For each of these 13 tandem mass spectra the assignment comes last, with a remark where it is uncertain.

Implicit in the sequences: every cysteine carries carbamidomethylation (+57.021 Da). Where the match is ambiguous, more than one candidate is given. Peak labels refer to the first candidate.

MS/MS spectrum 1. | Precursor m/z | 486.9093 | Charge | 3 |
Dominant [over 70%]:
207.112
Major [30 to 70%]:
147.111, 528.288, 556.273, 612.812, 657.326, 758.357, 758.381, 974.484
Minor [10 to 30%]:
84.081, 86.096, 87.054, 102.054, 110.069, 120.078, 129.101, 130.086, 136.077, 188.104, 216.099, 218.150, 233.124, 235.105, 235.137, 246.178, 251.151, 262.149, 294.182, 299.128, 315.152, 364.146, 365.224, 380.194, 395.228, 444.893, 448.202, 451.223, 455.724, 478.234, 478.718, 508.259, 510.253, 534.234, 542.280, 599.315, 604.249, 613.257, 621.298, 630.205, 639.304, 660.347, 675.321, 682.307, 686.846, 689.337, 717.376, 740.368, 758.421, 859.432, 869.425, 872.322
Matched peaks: 147.111 = y1 +K; 246.178 = y2 +V; 717.376 = y6; 974.484 = y8 +EQ; 556.273 = y9^2 +H; 612.812 = y10^2 +L; 235.105 = b2 +SF; 129.101 = y1-H2O; 130.086 = y1-NH3; 207.112 = a2; 380.194 = int(LHE); 84.081 = imm. K-NH3; 86.096 = imm. L/I; 87.054 = imm. N; 102.054 = imm. E; 110.069 = imm. H; 120.078 = imm. F
Potential peptides:
1) SFLHEQEENVVK - 0.75

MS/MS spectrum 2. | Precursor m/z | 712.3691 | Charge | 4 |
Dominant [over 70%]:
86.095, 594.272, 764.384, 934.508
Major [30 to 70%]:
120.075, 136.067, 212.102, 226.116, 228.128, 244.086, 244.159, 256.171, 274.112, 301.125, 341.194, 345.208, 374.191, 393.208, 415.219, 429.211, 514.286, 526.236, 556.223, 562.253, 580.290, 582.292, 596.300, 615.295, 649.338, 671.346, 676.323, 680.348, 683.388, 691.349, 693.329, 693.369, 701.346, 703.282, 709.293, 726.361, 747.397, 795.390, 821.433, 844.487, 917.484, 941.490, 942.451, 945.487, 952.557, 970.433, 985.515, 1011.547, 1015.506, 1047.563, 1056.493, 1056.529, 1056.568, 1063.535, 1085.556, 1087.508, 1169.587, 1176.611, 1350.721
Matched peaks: none made
Potential peptides: no reliable match

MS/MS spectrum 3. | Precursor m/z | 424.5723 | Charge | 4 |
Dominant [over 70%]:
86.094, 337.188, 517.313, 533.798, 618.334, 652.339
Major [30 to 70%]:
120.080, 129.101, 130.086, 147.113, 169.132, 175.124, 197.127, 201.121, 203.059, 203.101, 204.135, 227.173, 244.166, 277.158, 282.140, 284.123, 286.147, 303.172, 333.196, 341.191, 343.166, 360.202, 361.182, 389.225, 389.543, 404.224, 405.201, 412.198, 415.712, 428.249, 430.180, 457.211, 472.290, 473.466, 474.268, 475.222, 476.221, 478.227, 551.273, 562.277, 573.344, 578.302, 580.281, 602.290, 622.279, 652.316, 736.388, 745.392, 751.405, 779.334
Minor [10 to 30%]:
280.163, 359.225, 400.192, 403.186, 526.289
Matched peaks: none made
Potential peptides: no reliable match

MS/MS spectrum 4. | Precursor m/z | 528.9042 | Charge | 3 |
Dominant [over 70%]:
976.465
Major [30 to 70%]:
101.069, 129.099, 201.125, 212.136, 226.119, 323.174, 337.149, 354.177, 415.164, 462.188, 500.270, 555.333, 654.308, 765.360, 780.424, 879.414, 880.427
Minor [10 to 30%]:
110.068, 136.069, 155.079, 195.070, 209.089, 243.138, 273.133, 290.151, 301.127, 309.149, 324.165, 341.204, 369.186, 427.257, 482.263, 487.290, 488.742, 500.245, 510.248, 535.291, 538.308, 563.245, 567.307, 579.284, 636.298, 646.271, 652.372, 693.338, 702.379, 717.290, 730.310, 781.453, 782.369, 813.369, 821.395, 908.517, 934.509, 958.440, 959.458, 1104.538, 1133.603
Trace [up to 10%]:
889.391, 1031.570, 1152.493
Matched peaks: none made
Potential peptides: no reliable match

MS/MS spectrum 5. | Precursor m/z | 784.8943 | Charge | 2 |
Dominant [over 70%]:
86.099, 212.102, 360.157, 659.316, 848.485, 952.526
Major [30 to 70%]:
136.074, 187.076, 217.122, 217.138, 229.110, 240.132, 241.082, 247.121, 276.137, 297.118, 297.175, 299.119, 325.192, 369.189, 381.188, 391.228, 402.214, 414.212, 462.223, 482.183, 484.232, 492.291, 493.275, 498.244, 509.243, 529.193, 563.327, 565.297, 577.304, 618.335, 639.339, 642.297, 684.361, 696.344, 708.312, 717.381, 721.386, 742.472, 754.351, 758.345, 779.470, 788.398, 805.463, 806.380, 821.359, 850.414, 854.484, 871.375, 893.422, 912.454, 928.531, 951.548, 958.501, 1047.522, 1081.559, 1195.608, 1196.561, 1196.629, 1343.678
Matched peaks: none made
Potential peptides: no confident match

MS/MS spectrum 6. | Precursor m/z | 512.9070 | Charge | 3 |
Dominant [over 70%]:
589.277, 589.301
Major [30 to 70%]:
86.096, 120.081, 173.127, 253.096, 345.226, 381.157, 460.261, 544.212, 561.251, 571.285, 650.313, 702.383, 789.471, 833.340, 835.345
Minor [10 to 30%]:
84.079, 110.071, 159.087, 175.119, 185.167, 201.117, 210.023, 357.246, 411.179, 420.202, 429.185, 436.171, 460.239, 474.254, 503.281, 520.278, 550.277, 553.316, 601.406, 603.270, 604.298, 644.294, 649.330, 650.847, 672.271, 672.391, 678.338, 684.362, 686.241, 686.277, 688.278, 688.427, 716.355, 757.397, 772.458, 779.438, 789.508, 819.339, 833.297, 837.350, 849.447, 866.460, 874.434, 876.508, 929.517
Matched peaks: none made
Potential peptides: unidentified

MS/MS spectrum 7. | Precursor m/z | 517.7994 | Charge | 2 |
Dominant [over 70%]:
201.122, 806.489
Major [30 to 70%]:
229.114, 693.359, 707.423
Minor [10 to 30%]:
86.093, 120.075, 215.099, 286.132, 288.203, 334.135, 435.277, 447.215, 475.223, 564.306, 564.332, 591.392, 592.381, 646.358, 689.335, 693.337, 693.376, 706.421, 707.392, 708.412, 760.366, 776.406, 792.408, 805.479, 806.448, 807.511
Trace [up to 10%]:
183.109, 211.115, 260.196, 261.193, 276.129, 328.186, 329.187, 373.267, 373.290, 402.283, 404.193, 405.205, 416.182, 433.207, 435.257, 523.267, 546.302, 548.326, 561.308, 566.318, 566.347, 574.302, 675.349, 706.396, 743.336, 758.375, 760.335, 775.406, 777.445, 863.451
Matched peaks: 260.196 = y2 +LK; 591.392 = y5 +AFL; 706.421 = y6 +D; 805.479 = y7 +V; 328.186 = b3 +DLV; 201.122 = a2; 707.423 = y6 isotope; 806.489 = y7 isotope
Potential peptides:
1) DLVDAFLLK at M+1 - 0.35
2) AVSAAFVEIK - 0.15
Another sequence also explains some of the peaks.

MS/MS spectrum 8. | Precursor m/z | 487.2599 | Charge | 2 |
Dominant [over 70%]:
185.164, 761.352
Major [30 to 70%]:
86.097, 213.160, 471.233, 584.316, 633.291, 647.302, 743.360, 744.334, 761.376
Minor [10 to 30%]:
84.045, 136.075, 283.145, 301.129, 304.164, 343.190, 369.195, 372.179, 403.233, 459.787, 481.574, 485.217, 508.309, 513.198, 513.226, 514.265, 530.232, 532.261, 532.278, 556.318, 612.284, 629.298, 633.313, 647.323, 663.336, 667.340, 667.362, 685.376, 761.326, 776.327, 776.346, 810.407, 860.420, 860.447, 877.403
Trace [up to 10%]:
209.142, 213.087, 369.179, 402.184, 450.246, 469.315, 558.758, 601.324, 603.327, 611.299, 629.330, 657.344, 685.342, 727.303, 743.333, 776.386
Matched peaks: none made
Potential peptides: no confident match

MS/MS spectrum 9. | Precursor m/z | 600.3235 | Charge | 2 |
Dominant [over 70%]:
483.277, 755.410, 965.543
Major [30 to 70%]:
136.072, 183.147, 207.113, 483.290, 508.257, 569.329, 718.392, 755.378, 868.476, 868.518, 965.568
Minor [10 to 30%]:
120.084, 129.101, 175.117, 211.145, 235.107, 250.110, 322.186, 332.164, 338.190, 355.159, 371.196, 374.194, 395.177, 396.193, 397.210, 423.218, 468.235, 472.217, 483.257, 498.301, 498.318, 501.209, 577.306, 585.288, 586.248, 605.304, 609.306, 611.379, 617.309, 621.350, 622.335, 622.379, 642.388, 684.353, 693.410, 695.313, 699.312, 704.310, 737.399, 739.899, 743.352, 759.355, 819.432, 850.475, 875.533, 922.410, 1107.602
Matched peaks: none made
Potential peptides: unidentified

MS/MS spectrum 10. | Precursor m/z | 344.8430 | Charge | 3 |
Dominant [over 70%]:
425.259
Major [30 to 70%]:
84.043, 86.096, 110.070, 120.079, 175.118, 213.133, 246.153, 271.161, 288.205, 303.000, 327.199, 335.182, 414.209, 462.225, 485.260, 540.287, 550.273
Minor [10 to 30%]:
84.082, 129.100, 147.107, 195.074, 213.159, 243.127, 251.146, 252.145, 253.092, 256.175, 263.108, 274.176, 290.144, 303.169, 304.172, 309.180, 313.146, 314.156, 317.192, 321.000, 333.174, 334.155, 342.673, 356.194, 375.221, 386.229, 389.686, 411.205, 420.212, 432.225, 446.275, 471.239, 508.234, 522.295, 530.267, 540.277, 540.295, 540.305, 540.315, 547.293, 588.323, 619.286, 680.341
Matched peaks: none made
Potential peptides: no peptide assigned

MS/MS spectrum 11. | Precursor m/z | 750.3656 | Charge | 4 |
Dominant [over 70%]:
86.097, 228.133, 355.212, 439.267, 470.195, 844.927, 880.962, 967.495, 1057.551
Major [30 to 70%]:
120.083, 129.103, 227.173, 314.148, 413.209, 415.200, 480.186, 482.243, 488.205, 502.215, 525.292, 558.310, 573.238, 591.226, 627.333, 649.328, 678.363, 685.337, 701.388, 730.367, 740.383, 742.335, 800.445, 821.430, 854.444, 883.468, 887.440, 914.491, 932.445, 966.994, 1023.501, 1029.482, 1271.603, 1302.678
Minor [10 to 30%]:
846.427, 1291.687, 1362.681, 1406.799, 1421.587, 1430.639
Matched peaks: none made
Potential peptides: no peptide assigned

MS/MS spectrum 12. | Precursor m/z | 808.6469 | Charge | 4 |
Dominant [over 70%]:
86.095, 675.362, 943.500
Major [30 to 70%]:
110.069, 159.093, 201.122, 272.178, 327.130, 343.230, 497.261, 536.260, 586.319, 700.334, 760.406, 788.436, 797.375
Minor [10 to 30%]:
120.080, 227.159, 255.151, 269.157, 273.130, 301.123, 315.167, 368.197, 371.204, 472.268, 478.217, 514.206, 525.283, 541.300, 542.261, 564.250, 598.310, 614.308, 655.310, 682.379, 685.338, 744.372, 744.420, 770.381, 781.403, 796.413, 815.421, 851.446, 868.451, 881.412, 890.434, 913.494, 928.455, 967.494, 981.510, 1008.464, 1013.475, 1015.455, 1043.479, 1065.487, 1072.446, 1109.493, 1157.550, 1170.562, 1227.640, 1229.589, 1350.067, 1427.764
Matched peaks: none made
Potential peptides: unassigned

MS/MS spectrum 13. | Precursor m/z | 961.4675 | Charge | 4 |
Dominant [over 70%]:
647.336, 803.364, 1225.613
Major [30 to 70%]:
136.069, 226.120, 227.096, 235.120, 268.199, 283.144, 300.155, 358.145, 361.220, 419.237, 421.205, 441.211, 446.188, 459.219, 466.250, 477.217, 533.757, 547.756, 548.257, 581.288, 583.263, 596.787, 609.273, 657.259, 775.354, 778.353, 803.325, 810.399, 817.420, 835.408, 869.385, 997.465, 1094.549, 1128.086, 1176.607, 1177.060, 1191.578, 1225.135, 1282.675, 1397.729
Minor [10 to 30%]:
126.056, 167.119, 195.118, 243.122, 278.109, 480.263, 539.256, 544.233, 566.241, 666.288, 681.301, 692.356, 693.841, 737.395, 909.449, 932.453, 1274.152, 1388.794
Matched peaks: none made
Potential peptides: not identified

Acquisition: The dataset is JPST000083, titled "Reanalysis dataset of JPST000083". The sample analysed here came from Homo sapiens. Proteolysis was carried out with trypsin. The mass spectrometer used for acquisition was TripleTOF 5600.